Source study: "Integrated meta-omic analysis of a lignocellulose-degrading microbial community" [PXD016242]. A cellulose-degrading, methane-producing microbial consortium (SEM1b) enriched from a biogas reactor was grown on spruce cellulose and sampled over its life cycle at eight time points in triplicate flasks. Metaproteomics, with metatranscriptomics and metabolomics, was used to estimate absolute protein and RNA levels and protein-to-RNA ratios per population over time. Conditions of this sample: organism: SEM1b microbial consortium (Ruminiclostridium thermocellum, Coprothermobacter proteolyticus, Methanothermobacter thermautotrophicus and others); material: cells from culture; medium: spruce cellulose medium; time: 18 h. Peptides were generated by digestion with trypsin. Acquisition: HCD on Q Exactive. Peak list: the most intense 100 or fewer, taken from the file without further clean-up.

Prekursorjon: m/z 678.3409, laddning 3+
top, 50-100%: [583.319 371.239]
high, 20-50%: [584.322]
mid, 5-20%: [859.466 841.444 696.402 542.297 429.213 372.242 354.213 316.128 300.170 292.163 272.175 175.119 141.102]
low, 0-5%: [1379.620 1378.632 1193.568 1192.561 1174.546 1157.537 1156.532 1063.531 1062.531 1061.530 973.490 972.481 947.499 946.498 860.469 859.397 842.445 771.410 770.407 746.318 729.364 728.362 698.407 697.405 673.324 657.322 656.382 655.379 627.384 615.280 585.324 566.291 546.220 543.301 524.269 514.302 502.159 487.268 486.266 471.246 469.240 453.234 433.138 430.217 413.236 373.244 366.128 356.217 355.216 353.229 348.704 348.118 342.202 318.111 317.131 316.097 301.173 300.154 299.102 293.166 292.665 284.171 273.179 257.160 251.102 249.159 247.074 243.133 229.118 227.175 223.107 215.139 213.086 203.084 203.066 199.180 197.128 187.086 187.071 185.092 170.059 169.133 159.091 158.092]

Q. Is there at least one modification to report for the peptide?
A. No reportable modification.

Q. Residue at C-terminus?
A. The residue is arginine (R).

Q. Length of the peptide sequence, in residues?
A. 17 residues long.

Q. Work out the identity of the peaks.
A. 175.12 y1 +R, 371.24 y3 +PV, 486.27 y4 +D, 583.32 y5 +P, 292.16 y5²⁺, 696.40 y6 +I, 348.70 y6²⁺, 859.47 y7 +Y, 946.50 y8 +S, 1061.53 y9 +D, 1192.56 y10 +M, 1378.63 y12 +DA, 300.17 b2 +IW, 429.21 b3 +E, 542.30 b4 +L, 655.38 b5 +I, 770.41 b6 +D, 841.44 b7 +A, 972.48 b8 +M, 1174.55 b10 +DS, 158.09 y1-NH3, 257.16 y2-NH3, 353.23 y3-H2O, 354.21 y3-NH3, 469.24 y4-NH3, 566.29 y5-NH3, 1156.53 b10-H2O, 272.18 a2, 514.30 a4, 627.38 a5, 169.13 internal PV-CO, 185.09 internal PD-CO, 187.07 internal DA, 197.13 internal PV, 199.18 internal LI-CO, 203.07 internal DS, 203.08 internal AM, 213.09 internal PD, 215.14 internal EL-CO, 223.11 internal SY-CO, 227.18 internal LI, 229.12 internal ID, 243.13 internal EL, 247.07 internal MD, 251.10 internal SY, 300.15 internal IDA, 316.13 internal WE, 318.11 internal DAM, 342.20 internal LID, 348.12 internal DSY-H2O, 356.22 internal ELI, 366.13 internal DSY, 413.24 internal LIDA, 433.14 internal DAMD, 471.25 internal ELID, 159.09 W immonium, 273.18 a2 iso1, 292.67 y5²⁺ iso1, 293.17 y5²⁺ iso2, 301.17 b2 iso1, 317.13 internal WE iso1, 355.22 y3-NH3 iso1, 372.24 y3 iso1, 373.24 y3 iso2, 430.22 b3 iso1, 487.27 y4 iso1, 543.30 b4 iso1, 584.32 y5 iso1, 585.32 y5 iso2, 656.38 b5 iso1, 697.41 y6 iso1, 698.41 y6 iso2, 771.41 b6 iso1, 842.45 b7 iso1, 860.47 y7 iso1, 947.50 y8 iso1, 973.49 b8 iso1, 1062.53 y9 iso1, 1063.53 y9 iso2, 1157.54 b10-H2O iso1, 1193.57 y10 iso1

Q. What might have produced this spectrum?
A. {"IWELIDAMDSYIPDPVR": "99%"}

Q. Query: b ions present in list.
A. b2, b3, b4, b5, b6, b7, b8 and b10.